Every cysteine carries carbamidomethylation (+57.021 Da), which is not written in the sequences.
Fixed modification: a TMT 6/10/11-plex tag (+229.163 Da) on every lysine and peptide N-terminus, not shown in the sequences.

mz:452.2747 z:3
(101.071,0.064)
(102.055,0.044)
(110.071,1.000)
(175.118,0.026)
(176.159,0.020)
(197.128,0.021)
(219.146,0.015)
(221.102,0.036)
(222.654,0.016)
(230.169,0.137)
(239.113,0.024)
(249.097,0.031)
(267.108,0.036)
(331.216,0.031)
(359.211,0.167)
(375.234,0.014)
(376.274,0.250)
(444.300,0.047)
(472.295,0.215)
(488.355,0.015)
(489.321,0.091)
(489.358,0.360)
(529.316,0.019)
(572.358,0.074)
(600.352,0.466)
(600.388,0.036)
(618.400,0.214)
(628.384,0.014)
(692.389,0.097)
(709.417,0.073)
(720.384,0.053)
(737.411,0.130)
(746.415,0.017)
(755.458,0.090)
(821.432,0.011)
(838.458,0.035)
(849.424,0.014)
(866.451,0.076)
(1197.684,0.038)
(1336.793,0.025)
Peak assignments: 376.274 y1 +K, 489.358 y2 +L, 618.400 y3 +E, 755.458 y4 +H, 359.211 b1 +E, 472.295 b2 +I, 600.352 b3 +Q, 737.411 b4 +H, 866.451 b5 +E, 600.388 y3-H2O, 720.384 b4-NH3, 849.424 b5-NH3, 331.216 a1, 444.300 a2, 572.358 a3, 709.417 a4, 838.458 a5, 239.113 int. HE-CO, 249.097 int. HE-H2O, 267.108 int. HE, 101.071 Imm-Q, 102.055 Imm-E, 110.071 Imm-H, 230.169 cleaved tag
Rank 1: EIQHELK (99%)
Chemical formula: C55[13C]8H105N13[15N]2O17; Precursor mass error: +0.1 ppm; Explained intensity: 89%; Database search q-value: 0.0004; Neutral mass: 1353.802 Da; Order not shown by the fragments: none

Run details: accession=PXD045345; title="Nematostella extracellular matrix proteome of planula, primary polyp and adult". Organism(s): Nematostella vectensis. Experimental condition: material: decellularized mesoglea (extracellular matrix). Protease used: trypsin. Acquired on Q Exactive.